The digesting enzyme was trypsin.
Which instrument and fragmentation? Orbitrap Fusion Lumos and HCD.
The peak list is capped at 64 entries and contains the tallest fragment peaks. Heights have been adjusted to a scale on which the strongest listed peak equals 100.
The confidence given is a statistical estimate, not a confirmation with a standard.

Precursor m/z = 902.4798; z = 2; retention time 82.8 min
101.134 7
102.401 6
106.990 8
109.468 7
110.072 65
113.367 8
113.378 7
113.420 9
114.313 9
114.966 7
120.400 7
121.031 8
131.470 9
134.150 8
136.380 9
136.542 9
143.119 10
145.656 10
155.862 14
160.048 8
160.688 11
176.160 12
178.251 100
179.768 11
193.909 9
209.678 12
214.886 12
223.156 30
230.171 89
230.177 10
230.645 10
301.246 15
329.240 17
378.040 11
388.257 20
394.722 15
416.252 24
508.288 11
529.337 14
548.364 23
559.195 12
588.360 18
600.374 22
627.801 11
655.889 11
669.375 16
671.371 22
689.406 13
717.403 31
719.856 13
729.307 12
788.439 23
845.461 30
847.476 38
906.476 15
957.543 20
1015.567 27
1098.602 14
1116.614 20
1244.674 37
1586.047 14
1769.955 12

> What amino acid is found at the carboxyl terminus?
Tyrosine [Y].

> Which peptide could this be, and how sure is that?
(+229.16)-VTASEAGGITQHIGAY, 0.99

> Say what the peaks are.
Imm-H at 110.072, intact tag at 230.171, a1 at 301.246, b1 at 329.240, b4 at 588.360, a5 at 689.406, b5 at 717.403, b6 at 788.439, b7 at 845.461, b9 at 1015.567, b10-H2O at 1098.602, b10 at 1116.614, b11 at 1244.674

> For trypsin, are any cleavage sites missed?
No missed cleavages.

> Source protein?
Translation initiation factor IF-2 (infB, Q24UI6), residues 498 to 513.

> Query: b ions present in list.
b1, b4, b5, b6, b7, b9, b10 and b11.